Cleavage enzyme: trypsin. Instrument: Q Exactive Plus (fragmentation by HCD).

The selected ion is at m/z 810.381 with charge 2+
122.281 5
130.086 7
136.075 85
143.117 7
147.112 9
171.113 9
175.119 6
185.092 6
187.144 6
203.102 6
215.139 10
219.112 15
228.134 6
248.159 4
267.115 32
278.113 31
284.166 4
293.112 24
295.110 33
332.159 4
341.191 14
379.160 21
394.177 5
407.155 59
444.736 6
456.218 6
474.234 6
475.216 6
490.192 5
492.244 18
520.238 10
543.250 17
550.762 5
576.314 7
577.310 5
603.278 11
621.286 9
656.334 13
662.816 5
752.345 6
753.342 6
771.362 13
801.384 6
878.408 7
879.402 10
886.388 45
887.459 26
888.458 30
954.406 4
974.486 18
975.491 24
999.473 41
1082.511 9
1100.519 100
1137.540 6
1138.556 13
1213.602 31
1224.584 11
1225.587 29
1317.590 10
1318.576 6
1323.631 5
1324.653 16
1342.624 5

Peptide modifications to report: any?
None.

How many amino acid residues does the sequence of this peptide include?
15 amino acid residues.

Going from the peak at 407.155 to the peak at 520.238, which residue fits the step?
Observed 113.083, residue mass 113.084, matched to leucine or isoleucine (L/I).

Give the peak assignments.
130.086 is y1-NH3, 136.075 is Imm-Y, 147.112 is y1, 187.144 is IT-CO internal, 215.139 is IT internal, 278.113 is b3, 293.112 is YE internal, 341.191 is y3, 379.160 is a4, 407.155 is b4, 456.218 is y4, 492.244 is a5, 520.238 is b5, 543.250 is y5, 550.762 is y10++, 603.278 is b6-H2O, 621.286 is b6, 656.334 is y6, 662.816 is y12-H2O++, 771.362 is y7, 886.388 is y8, 999.473 is y9, 1082.511 is y10-H2O, 1100.519 is y10, 1213.602 is y11, 1318.576 is b13-H2O

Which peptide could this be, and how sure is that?
GGYEITIDDISDGHK
Assignment confidence: near certain, 99%

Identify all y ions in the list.
y1, y3, y4, y5, y6, y7, y8, y9, y10 and y11.

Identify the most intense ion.
The ion observed at m/z 1100.519 is y10. It represents the last 10 residues (TIDDISDGHK), charge 1+.